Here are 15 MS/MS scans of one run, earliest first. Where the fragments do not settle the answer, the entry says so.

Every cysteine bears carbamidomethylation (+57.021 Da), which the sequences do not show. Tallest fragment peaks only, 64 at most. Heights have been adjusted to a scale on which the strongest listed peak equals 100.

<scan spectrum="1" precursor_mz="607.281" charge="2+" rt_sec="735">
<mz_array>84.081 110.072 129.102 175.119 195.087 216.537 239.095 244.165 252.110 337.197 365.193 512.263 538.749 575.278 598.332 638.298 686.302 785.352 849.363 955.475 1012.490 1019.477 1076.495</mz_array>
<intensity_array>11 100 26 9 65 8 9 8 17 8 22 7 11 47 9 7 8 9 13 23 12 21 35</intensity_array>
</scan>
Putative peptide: HGGLYHENMR
Estimated probability: 85%
Close rivals: HGGLFHENM[Oxidation]R (5%)
Mods: none; Molecular formula: C51H76N18O15S
Fragment ions (top candidate):
110.07: immonium H
175.12: y1
195.09: b2
252.11: b3
337.20: a4
365.19: b4
538.75: y9²⁺
686.30: y5
849.36: y6
1019.48: y8
1076.50: y9

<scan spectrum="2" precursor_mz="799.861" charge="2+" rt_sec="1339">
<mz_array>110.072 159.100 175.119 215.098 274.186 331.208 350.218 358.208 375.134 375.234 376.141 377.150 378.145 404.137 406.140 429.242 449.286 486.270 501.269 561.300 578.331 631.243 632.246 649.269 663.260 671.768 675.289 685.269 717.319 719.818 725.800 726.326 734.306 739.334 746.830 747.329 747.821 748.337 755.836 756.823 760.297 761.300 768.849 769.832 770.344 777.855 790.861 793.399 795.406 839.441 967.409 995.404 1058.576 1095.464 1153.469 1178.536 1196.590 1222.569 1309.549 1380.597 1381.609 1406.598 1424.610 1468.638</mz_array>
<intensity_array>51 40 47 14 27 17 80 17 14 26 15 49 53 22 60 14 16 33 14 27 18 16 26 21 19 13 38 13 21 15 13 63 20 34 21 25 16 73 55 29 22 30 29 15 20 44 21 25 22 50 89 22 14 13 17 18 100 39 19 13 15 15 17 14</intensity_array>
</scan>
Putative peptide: LVHVEEPHTETVR and an iron(III) ion in place of three protons (+52.911 Da), position not fixed by the fragments
Estimated probability: 90%
Source protein: Alpha-2-macroglobulin (A2M, P01023); Residues: 720-732
Fragment ions:
110.07: immonium H
175.12: y1
274.19: y2
350.22: b3
358.21: y3-NH3
375.23: y3
449.29: b4
486.27: y4-H2O
578.33: b5
663.26: b11²⁺
685.27: y11-NH3²⁺
734.31: y12-H2O²⁺
760.30: b6
790.86: p-H2O²⁺
839.44: y7
1095.46: b9
1406.60: b12-H2O
1424.61: b12

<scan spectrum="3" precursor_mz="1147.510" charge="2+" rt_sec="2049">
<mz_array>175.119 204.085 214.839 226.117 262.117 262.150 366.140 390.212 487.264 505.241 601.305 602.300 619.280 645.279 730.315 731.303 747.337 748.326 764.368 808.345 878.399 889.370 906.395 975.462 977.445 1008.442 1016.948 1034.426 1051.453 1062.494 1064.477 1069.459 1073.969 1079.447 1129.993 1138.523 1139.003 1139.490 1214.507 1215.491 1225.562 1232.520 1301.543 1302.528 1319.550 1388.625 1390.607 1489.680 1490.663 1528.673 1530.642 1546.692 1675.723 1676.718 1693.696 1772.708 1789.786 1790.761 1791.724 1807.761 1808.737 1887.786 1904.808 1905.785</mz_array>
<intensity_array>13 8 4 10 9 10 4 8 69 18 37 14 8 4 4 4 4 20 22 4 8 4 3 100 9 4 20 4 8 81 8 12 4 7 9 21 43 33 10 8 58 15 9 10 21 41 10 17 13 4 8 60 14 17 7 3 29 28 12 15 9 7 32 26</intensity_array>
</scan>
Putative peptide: FNKN[Deamidated]NEGTYYSPNYNPQSR
Estimated probability: 95%
Mods: deamidation on N4; Molecular formula: C100H140N28O35; Source protein: Ceruloplasmin (CP, P00450); Residues: 482-500
Fragment ions:
175.12: y1
226.12: internal PQ
262.12: b2
262.15: y2
390.21: b3
487.26: y4
505.24: b4
601.31: y5
619.28: b5
730.32: b6-H2O
731.30: b6-NH3
747.34: y6-NH3
748.33: b6
764.37: y6
878.40: y7
889.37: b8-NH3
906.40: b8
975.46: y8
1008.44: b17-NH3²⁺
1016.95: b17²⁺
1051.45: b9-H2O
1062.49: y9
1069.46: b9
1073.97: y18²⁺
1138.52: p-H2O²⁺
1139.00: p-NH3²⁺
1214.51: b10-H2O
1215.49: b10-NH3
1225.56: y10
1232.52: b10
1301.54: b11-H2O
1302.53: b11-NH3
1319.55: b11
1388.63: y11
1489.68: y12
1528.67: y13-H2O
1530.64: b13
1546.69: y13
1675.72: y14
1676.72: y14+i
1693.70: b14
1789.79: y15
1807.76: b15
1887.79: b16-NH3
1904.81: b16

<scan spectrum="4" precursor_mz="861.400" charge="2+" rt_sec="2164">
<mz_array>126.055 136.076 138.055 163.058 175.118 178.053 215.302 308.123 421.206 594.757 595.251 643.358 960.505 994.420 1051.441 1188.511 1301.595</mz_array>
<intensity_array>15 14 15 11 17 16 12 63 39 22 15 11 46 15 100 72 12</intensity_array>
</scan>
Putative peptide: SGYLLHGSNEITCN[Deamidated]R
Estimated probability: 60%
Close rivals: SGYLLHGSN[Deamidated]EITCNR (25%)
Same sequence; the site is what is uncertain.
Source protein: Coagulation factor XIII B chain (F13B, P05160); Residues: 366-380
Fragment ions (top candidate):
136.08: immonium Y
175.12: y1
308.12: b3
421.21: b4
594.76: y10²⁺
994.42: y8
1051.44: y9
1188.51: y10
1301.60: y11

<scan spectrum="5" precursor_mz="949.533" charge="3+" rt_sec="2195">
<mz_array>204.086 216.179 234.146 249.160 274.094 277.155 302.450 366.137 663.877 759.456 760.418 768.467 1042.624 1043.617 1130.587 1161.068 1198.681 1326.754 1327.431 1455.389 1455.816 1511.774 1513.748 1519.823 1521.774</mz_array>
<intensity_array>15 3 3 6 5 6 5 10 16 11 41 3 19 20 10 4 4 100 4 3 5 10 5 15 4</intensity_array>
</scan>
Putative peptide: unknown

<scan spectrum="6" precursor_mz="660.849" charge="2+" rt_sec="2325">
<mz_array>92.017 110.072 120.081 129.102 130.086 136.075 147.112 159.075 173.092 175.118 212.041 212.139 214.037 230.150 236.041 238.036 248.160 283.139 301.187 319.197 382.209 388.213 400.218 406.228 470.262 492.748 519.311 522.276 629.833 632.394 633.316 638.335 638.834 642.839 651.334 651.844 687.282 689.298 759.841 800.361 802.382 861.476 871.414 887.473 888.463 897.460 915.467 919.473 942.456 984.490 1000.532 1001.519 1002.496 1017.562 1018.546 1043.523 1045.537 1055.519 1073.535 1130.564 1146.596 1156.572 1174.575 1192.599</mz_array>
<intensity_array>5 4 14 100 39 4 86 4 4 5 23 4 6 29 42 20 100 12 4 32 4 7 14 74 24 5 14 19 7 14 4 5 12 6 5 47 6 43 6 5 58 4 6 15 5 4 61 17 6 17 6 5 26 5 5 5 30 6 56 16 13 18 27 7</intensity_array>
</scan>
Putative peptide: TW[Oxidation]RNDLISATK
Estimated probability: 75%
Fragment ions:
129.10: y1-H2O
130.09: y1-NH3
147.11: y1
159.08: internal SA
173.09: internal AT
230.15: y2-H2O
248.16: y2
301.19: y3-H2O
319.20: y3
406.23: y4
492.75: b8-H2O²⁺
519.31: y5
632.39: y6
651.84: p-H2O²⁺
689.30: b5
802.38: b6
887.47: a7
897.46: b7-H2O
915.47: b7
984.49: b8-H2O
1000.53: y9-NH3
1002.50: b8
1017.56: y9
1045.54: a9
1055.52: b9-H2O
1073.54: b9
1156.57: b10-H2O
1174.58: b10

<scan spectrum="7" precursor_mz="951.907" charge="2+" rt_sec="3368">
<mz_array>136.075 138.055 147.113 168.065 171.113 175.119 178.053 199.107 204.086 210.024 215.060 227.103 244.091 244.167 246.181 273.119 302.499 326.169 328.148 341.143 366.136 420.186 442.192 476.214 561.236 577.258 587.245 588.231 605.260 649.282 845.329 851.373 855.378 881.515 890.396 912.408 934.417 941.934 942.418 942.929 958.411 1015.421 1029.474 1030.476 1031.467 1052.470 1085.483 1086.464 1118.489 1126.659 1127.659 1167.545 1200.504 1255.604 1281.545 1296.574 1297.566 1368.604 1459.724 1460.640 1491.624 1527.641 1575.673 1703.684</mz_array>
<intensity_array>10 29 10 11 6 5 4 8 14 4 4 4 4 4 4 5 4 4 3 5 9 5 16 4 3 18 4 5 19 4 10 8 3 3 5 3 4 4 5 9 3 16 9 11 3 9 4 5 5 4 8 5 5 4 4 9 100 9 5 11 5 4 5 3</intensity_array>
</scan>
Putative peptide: TPENYPNAGLTMN[Deamidated]YCR with an M+1 precursor
Estimated probability: 90%
Mods: deamidation on N13; Molecular formula: C80H120N22O28S2; Source protein: Plasminogen (PLG, P00747); Residues: 412-427
Fragment ions:
136.08: immonium Y
171.11: a2
175.12: y1
199.11: b2
227.10: internal PE
244.09: internal EN
328.15: b3
341.14: internal PEN
442.19: b4
577.26: a5
587.25: b5-H2O
588.23: b5-NH3
605.26: b5
649.28: y11²⁺
845.33: y6
942.42: p-H2O²⁺
958.41: y7
1015.42: y8
1086.46: y9
1200.50: y10
1297.57: y11
1460.64: y12
1703.68: y14

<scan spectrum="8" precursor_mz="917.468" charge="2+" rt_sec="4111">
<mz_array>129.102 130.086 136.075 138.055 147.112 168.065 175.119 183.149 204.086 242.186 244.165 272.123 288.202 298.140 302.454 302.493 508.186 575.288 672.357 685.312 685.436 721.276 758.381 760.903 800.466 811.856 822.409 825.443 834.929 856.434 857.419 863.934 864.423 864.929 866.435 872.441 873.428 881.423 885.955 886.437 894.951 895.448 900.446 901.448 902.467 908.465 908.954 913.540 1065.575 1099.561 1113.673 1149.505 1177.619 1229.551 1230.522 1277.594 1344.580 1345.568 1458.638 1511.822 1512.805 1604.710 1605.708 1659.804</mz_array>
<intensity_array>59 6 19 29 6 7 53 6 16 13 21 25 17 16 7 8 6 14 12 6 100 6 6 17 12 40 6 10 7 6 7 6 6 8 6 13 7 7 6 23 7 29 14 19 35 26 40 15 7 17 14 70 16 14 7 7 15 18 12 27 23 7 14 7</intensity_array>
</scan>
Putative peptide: SPEQQETVLDGNLIIR with a sodium ion in place of a proton (+21.982 Da) (unlocalised)
Estimated probability: 40%
Fragment ions:
175.12: y1
288.20: y2
685.44: y6
721.28: b6
800.47: y7
825.44: y14²⁺
908.47: p-H2O²⁺
908.95: p-NH3²⁺
913.54: y8
1113.67: y10
1149.51: b10
1659.80: b15

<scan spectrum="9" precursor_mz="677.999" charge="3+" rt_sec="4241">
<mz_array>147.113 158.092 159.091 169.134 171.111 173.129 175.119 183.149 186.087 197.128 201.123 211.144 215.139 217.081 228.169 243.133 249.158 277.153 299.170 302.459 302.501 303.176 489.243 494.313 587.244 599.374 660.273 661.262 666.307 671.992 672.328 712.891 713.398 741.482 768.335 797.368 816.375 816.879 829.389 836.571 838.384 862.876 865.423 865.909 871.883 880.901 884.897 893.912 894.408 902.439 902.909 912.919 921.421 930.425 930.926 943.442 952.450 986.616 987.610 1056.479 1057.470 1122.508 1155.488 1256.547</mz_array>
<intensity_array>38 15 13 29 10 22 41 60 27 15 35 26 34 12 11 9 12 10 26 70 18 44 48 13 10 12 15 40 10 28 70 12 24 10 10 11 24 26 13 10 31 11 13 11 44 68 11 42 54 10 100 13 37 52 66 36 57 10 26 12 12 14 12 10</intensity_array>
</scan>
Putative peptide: unidentified

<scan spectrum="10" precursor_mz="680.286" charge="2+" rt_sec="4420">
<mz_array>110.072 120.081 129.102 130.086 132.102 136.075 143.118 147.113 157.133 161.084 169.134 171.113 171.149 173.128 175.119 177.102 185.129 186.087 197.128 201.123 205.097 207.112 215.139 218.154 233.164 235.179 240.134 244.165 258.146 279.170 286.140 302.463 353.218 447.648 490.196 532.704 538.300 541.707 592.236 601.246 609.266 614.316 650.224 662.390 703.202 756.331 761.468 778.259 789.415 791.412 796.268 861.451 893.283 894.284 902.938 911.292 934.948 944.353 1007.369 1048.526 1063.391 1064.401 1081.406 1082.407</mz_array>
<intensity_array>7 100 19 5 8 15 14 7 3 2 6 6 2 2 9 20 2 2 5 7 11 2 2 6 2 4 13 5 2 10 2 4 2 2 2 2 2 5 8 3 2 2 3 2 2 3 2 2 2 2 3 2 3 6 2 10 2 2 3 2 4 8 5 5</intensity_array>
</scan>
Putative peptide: EKLQDEDLGFL and an iron(III) ion in place of three protons (+52.911 Da), position not fixed by the fragments
Estimated probability: 90%
Source protein: Complement factor B (CFB, P00751); Residues: 754-764
Fragment ions:
120.08: immonium F
132.10: y1
143.12: internal LG-CO
171.11: internal LG
177.10: internal GF-CO
205.10: internal GF
240.13: b2-H2O
258.15: b2
279.17: y2
286.14: internal DLG
353.22: b3-H2O
614.32: b5
778.26: b6-H2O
796.27: b6
893.28: b7-H2O
894.28: b7-NH3
911.29: b7
1007.37: b8-NH3
1063.39: b9-H2O
1081.41: b9
1082.41: b9+i

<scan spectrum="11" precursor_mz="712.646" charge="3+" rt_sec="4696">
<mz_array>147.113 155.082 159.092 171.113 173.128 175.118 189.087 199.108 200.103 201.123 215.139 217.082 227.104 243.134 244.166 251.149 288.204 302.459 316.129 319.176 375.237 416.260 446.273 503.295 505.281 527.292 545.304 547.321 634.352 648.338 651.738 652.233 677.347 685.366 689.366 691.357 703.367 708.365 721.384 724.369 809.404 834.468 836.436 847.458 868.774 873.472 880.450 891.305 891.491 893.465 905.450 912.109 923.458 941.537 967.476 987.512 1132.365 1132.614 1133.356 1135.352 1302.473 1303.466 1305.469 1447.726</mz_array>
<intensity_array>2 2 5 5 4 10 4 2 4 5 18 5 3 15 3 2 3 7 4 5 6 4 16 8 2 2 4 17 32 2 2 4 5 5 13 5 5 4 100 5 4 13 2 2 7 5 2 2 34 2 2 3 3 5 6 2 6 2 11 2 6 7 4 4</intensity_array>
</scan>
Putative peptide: AGAFCLSEDAGLGISSTASLR and an iron(III) ion in place of three protons (+52.911 Da), position not fixed by the fragments
Estimated probability: 90%
Fragment ions:
171.11: internal GL
173.13: internal LS-CO
175.12: y1
189.09: internal ST
200.10: b3
201.12: internal LS
288.20: y2
375.24: y3
446.27: y4
547.32: y5
634.35: y6
721.38: y7
834.47: y8
873.47: y9-H2O
891.49: y9
1132.37: b11
1302.47: b13
1303.47: b13+i

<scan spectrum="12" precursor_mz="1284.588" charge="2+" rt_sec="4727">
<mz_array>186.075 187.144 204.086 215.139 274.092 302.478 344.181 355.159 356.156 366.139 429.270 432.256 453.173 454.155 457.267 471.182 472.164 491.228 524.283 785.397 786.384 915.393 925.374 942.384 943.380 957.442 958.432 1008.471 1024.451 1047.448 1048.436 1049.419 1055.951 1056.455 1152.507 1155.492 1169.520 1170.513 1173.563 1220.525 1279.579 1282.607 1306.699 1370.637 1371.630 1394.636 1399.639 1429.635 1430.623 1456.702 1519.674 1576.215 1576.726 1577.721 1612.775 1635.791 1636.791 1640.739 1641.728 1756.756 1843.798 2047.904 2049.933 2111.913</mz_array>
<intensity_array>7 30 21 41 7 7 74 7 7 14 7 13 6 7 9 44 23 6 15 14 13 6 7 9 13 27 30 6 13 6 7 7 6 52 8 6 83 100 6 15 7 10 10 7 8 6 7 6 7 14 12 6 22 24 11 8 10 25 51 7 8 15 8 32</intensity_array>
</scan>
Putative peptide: TLEIPGNSDPN[Deamidated]M[Oxidation]IPDGDFNSYVR
Estimated probability: 95%
Mods: deamidation on N11 and oxidation on M12; Molecular formula: C110H166N28O41S
Fragment ions:
187.14: a2
215.14: b2
344.18: b3
356.16: internal PGNS
429.27: a4
457.27: b4
471.18: internal PGNSD
524.28: y4
785.40: y6
957.44: y8
1024.45: y19-CH4SO²⁺
1047.45: y19-H2O²⁺
1056.46: y19²⁺
1152.51: y10-NH3
1169.52: y10
1170.51: y10+i
1282.61: y11
1399.64: b13
1429.64: y12
1577.72: y14-CH4SO
1641.73: y14
1756.76: y15
1843.80: y16
2047.90: y19-CH4SO
2111.91: y19

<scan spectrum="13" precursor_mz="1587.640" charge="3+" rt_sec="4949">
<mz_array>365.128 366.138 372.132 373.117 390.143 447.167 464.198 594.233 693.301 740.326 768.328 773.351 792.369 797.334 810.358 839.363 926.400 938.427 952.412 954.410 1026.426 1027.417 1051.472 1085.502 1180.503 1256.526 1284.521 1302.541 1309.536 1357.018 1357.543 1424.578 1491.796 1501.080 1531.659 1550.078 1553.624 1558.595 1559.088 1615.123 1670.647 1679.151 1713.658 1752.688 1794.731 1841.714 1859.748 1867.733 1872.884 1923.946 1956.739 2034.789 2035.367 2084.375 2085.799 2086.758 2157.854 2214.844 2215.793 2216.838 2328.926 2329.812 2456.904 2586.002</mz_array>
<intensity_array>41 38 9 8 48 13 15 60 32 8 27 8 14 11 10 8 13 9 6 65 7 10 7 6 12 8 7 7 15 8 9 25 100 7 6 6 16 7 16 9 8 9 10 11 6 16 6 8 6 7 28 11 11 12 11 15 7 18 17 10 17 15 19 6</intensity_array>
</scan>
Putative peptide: DTWVEHWPEEDECQDEENQKQCQDLGAFTESM[Oxidation]VVFGCPN with an M+1 precursor
Estimated probability: 60%
Close rivals: DTWVEHWPEEDECQDEENQKQ[Deamidated]CQDLGAFTESM[Oxidation]VVFGCPN (5%); DTWVEHWPEEDECQDEEN[Deamidated]QKQCQDLGAFTESM[Oxidation]VVFGCPN (5%); DTWVEHWPEEDECQDEENQKQCQ[Deamidated]DLGAFTESM[Oxidation]VVFGCPN (5%)
Fragment ions (top candidate):
365.13: internal FGC
372.13: y3-H2O
373.12: y3-NH3
390.14: y3
447.17: y4
464.20: internal VFGC
594.23: y5
693.30: y6
768.33: b6
792.37: y7
954.41: b7
1026.43: y9
1051.47: b8
1180.50: b9
1256.53: y11
1284.52: b20-NH3²⁺
1309.54: b10
1357.02: b21²⁺
1424.58: b11
1501.08: b23²⁺
1531.66: y14
1550.08: b24-NH3²⁺
1553.62: b12
1558.60: b24²⁺
1559.09: b24²⁺+i
1615.12: b25²⁺
1670.65: b27-NH3²⁺
1679.15: b27²⁺
1713.66: b13
1752.69: b28²⁺
1794.73: b29-NH3²⁺
1841.71: b14
1867.73: b30²⁺
1956.74: b15
2085.80: b16
2214.84: b17
2456.90: b19

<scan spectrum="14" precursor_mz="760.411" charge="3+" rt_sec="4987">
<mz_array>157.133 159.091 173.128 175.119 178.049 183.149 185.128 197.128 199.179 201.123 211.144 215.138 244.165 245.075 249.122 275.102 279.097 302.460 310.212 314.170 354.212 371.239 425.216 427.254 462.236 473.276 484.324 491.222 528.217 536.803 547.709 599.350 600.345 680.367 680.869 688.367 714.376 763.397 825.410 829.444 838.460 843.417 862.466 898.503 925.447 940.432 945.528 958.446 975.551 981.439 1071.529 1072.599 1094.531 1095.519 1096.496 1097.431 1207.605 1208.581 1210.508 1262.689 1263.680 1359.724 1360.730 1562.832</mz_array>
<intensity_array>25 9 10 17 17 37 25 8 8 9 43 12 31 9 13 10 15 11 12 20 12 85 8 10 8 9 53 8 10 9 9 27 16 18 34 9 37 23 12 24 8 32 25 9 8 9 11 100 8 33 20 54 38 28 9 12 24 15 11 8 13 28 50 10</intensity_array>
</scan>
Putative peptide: ENFHPLNELIPLVYIQDPK
Estimated probability: 98%
Mods: none; Molecular formula: C107H163N25O30; Source protein: Alpha-2-macroglobulin (A2M, P01023); Residues: 153-171; Peptide ends: one end was not made by the enzyme
Fragment ions:
244.17: y2
310.21: internal PLV
473.28: internal PLVY
491.22: b8²⁺
528.22: b4
536.80: y9²⁺
763.40: y6
862.47: y7
975.55: y8
981.44: b8
1072.60: y9
1094.53: b9
1207.61: b10

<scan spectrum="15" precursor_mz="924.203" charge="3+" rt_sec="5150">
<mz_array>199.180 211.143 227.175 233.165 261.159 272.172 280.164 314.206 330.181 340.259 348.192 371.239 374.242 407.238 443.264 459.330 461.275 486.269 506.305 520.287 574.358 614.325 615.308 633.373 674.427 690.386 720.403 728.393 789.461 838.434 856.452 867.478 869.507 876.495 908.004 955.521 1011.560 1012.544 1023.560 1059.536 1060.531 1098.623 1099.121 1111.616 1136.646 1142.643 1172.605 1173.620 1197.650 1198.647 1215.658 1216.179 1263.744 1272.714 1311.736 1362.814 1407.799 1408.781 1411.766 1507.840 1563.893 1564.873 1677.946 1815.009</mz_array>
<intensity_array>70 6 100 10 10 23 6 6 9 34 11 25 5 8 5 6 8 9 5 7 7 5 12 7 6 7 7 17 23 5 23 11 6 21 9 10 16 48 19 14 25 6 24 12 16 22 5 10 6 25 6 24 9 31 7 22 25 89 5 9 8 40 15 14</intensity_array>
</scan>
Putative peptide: LLLFSPSVVHLGVPLSVGVQLQ[Deamidated]DVPR
Estimated probability: 95%
Mods: deamidation on Q22; Molecular formula: C129H212N32O35
Fragment ions:
199.18: a2
211.14: internal PL
227.18: b2
233.17: internal LF-CO
261.16: internal LF
272.17: y2
330.18: internal LFS-H2O
340.26: b3
348.19: internal LFS
371.24: y3
374.24: internal LLF
407.24: internal VHLG
461.28: internal LLFS
486.27: y4
520.29: internal PSVVH
574.36: b5
615.31: y5
633.37: internal PSVVHL
728.39: y6
838.43: y7-H2O
856.45: y7
908.00: y17²⁺
955.52: y8
1012.54: y9
1099.12: y21²⁺
1111.62: y10
1142.64: y22²⁺
1198.65: y11
1216.18: y23²⁺
1263.74: b12
1272.71: y24²⁺
1311.74: y12
1362.81: b13
1408.78: y13
1507.84: y14
1564.87: y15
1677.95: y16
1815.01: y17

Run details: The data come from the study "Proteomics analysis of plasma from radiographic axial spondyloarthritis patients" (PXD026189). The sample analysed here came from Homo sapiens. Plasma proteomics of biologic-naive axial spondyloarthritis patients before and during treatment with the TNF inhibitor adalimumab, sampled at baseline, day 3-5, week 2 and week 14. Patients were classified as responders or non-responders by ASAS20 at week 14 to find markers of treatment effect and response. Cleavage enzyme: trypsin. Acquisition was done on Q Exactive HF.